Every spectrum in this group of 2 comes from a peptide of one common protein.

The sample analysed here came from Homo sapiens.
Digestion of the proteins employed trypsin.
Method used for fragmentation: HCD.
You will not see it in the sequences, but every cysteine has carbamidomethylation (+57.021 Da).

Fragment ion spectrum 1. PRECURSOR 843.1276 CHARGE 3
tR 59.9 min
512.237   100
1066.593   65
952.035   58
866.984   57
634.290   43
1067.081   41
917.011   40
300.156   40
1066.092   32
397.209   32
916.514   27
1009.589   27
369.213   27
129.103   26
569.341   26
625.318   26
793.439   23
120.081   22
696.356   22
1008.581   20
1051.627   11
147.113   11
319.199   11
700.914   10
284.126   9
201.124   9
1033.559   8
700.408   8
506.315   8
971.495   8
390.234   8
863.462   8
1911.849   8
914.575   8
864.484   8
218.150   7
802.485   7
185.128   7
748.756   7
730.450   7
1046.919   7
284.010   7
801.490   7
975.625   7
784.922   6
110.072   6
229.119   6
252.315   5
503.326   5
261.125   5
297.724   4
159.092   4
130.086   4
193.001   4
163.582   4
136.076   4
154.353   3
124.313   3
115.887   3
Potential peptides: {"[-17.0265]-QTALDIAVFWGYKHIANLLATAK": 0.99}
Annotation: 147.113 = y1; 218.150 = y2; 319.199 = y3; 390.234 = y4; 503.326 = y5; 730.450 = y7; 801.490 = y8; 914.575 = y9; 1051.627 = y10; 700.408 = y13²⁺; 793.439 = y14²⁺; 866.984 = y15²⁺; 916.514 = y16²⁺; 952.035 = y17²⁺; 1008.581 = y18²⁺; 1066.092 = y19²⁺; 748.756 = y20³⁺; 284.126 = b3; 397.209 = b4; 512.237 = b5; 625.318 = b6; 696.356 = b7; 129.103 = y1-H2O; 130.086 = y1-NH3; 201.124 = y2-NH3; 784.922 = y14-NH3²⁺; 369.213 = a4; 185.128 = int(AL); 229.119 = int(LD); 300.156 = int(ALD); 110.072 = imm(H); 120.081 = imm(F); 136.076 = imm(Y); 159.092 = imm(W); 700.914 = y13²⁺ isotope; 917.011 = y16²⁺ isotope; 1066.593 = y19²⁺ isotope

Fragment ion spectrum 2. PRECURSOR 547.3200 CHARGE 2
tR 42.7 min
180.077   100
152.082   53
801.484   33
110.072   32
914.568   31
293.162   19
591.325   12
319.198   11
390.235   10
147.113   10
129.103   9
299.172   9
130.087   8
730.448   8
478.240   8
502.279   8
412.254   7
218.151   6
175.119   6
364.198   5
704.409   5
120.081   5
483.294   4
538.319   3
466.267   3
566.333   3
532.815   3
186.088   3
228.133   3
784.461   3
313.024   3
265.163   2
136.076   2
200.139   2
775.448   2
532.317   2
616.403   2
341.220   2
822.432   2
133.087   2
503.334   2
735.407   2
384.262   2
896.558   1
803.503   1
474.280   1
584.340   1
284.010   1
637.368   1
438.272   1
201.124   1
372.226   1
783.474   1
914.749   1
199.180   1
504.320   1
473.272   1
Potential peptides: {"[+42.0106]-HIANLLATAK": 0.99}
Annotation: 147.113 = y1; 218.151 = y2; 319.198 = y3; 390.235 = y4; 616.403 = y6; 730.448 = y7; 801.484 = y8; 914.568 = y9; 180.077 = b1; 293.162 = b2; 364.198 = b3; 478.240 = b4; 591.325 = b5; 704.409 = b6; 775.448 = b7; 129.103 = y1-H2O; 130.087 = y1-NH3; 200.139 = y2-H2O; 201.124 = y2-NH3; 372.226 = y4-H2O; 783.474 = y8-H2O; 784.461 = y8-NH3; 896.558 = y9-H2O; 152.082 = a1; 265.163 = a2; 538.319 = prec-H2O²⁺; 186.088 = int(AN); 228.133 = int(NL); 299.172 = int(IAN); 341.220 = int(NLL); 412.254 = int(IANL); 110.072 = imm(H)

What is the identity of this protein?
NAD-capped RNA hydrolase NUDT12 (NUDT12, Q9BQG2).

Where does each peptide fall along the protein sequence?
QTALDIAVFWGYKHIANLLATAK (80-102), HIANLLATAK (93-102).

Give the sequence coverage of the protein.
23 of 462 residues (5%).